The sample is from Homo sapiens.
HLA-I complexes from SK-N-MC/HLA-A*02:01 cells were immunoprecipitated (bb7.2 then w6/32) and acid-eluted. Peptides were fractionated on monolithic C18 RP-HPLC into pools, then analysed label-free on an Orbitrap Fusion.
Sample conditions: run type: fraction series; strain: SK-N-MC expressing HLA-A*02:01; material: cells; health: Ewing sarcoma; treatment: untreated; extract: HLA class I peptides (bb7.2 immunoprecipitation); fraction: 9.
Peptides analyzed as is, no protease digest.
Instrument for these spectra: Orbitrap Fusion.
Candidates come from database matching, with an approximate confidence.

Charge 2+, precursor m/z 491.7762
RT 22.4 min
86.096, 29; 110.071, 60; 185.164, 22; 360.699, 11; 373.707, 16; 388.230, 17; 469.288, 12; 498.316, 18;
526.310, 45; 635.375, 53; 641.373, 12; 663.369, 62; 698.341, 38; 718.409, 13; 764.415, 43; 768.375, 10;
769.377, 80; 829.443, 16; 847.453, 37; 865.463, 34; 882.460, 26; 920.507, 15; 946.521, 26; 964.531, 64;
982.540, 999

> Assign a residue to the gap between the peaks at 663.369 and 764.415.
A difference of 101.046 is observed; it matches threonine (T), residue mass 101.048.

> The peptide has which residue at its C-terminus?
Valine (V)

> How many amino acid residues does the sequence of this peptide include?
9 residues in total.

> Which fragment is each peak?
- immonium L/I, 86.096
- immonium H, 110.071
- b7-H2O^2, 373.707
- b4, 469.288
- a5, 498.316
- b5, 526.310
- a6, 635.375
- b6, 663.369
- b7, 764.415
- b8-H2O, 847.453
- b8, 865.463
- precursor, 982.540

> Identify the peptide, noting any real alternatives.
RLAQGHTTV
Probability: 0.99

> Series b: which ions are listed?
b4, b5, b6, b7 and b8.

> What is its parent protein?
Plectin (PLEC, Q15149), residues 2808 to 2816.

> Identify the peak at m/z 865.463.
The annotation at m/z 865.463 is b8, which stands for the first 8 residues (RLAQGHTT), charge 1+.

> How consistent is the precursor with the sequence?
We calculate m/z 491.7751, so the error is +2.3 ppm.